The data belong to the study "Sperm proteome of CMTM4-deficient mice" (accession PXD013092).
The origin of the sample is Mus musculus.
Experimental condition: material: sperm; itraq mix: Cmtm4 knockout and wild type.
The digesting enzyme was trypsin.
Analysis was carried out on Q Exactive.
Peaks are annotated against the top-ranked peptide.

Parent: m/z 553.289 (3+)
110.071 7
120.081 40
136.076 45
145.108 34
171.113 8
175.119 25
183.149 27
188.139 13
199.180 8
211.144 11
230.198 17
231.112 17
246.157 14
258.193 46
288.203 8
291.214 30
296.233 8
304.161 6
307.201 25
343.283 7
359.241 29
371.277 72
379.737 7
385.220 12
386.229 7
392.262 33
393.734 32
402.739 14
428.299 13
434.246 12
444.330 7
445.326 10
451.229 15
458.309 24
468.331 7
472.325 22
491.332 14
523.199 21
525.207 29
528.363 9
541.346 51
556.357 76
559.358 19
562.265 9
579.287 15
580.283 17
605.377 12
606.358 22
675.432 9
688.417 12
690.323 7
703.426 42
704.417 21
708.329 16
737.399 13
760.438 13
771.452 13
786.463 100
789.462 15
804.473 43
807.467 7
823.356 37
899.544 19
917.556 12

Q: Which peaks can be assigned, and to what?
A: y1 = 175.119; y2 = 304.161; y3 = 451.229; y4 = 579.287; y5 = 708.329; y6 = 823.356; b1 = 246.157; b2 = 359.241; b3 = 472.325; b4 = 559.358; y4-NH3 = 562.265; y5-H2O = 690.323; b4-H2O = 541.346; a3 = 444.330; imm F = 120.081; imm Y = 136.076; intact tag = 145.108

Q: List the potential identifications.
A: [iTRAQ4plex]-TIISYIDEQFER 99%

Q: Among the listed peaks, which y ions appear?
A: y1, y2, y3, y4, y5 and y6.